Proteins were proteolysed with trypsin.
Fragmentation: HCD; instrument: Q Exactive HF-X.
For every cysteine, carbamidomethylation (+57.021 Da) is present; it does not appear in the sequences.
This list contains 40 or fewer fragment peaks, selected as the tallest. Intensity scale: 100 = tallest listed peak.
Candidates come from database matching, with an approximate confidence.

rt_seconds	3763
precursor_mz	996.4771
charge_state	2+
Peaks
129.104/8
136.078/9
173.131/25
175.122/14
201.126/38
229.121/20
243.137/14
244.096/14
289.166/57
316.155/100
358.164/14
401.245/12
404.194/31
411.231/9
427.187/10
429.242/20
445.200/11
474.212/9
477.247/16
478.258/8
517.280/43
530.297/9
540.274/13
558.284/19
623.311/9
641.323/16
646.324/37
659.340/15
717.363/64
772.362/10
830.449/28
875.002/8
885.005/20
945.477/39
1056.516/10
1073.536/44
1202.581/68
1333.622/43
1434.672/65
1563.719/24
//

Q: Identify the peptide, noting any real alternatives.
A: SLDLETMEQDIAELDNR (secure, 99%)

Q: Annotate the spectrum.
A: 173.131 a2, 175.122 y1, 201.126 b2, 229.121 LD internal, 243.137 LE internal, 244.096 QD internal, 289.166 y2, 316.155 b3, 358.164 DLE internal, 401.245 a4, 404.194 y3, 411.231 b4-H2O, 429.242 b4, 517.280 y4, 540.274 b5-H2O, 558.284 b5, 641.323 b6-H2O, 646.324 y5, 659.340 b6, 717.363 y6, 772.362 b7-H2O, 830.449 y7, 945.477 y8, 1056.516 y9-NH3, 1073.536 y9, 1202.581 y10, 1333.622 y11, 1434.672 y12, 1563.719 y13

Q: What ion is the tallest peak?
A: What appears at m/z 316.155 is b3, namely the first 3 residues (SLD), charge 1+.

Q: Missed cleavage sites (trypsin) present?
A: None present.

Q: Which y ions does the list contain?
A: y1, y2, y3, y4, y5, y6, y7, y8, y9, y10, y11, y12 and y13.

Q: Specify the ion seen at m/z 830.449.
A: m/z 830.449: y7, the last 7 residues (IAELDNR), charge 1+.